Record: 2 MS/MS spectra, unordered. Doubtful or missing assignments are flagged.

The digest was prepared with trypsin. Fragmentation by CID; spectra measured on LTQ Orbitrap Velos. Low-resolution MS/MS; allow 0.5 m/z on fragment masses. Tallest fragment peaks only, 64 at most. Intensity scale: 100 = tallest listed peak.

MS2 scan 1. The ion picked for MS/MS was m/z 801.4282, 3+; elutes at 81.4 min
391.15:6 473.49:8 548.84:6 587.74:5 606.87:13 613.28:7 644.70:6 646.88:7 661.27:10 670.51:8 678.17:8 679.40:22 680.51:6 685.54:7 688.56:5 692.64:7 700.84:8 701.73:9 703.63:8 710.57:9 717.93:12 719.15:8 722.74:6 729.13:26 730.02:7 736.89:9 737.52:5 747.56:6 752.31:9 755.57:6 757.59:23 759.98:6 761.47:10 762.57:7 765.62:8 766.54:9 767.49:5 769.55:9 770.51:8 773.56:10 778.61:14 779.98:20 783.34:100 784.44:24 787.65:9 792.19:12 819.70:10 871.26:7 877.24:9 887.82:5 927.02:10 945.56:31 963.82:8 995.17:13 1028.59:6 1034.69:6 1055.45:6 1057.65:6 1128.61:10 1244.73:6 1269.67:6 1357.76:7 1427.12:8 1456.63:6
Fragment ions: y9 945.56 | y9²⁺ 473.49 | y13²⁺ 685.54 | y17²⁺ 871.26 | b6 661.27 | b12 1244.73 | b13 1357.76 | b13²⁺ 679.40 | b14 1456.63 | b14²⁺ 729.13 | b13-H2O²⁺ 670.51 | a4 391.15 | a7 761.47
Rank 1: VFDGELQEGGVLIVPQNFAVAAK picked at isotope +1 [0.30] / something else [0.70]

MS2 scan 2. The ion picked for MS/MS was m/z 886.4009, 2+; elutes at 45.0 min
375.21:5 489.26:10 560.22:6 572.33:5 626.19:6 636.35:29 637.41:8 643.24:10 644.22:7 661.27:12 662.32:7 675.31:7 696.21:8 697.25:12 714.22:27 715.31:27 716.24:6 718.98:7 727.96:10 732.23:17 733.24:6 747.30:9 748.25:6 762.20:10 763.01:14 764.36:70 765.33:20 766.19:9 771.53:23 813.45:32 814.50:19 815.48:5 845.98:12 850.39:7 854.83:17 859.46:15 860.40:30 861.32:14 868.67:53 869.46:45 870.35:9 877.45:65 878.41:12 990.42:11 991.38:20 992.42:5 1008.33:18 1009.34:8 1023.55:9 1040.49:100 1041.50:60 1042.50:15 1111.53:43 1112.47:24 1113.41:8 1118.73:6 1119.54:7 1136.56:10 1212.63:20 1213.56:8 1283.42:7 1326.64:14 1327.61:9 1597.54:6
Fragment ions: y3 375.21 | y4 489.26 | y5 636.35 | y6 764.36 | y8 1040.49 | y9 1111.53 | y10 1212.63 | y11 1326.64 | y12²⁺ 727.96 | y13²⁺ 771.53 | b5 560.22 | b6 661.27 | b7 732.23 | b9 1008.33 | b10 1136.56 | b11 1283.42 | b14 1597.54 | y6-NH3 747.30 | y7-H2O 859.46 | y7-NH3 860.40 | y8-NH3 1023.55 | y12-H2O²⁺ 718.98 | b6-H2O 643.24 | b7-H2O 714.22 | b7-NH3 715.31 | b9-H2O 990.42 | b9-NH3 991.38 | b10-NH3 1119.54 | y5 13C 637.41 | b6 13C 662.32 | b7-NH3 13C 716.24 | b7 13C 733.24 | y6 13C 765.33 | y7-NH3 13C 861.32 | b9-NH3 13C 992.42 | b9 13C 1009.34 | y8 13C 1041.50 | y9 13C 1112.47 | y10 13C 1213.56 | y11 13C 1327.61
Rank 1: DN(deam)SQNTAYLQM(ox)NSLR [0.85] / DNSQ(deam)NTAYLQM(ox)NSLR [0.10]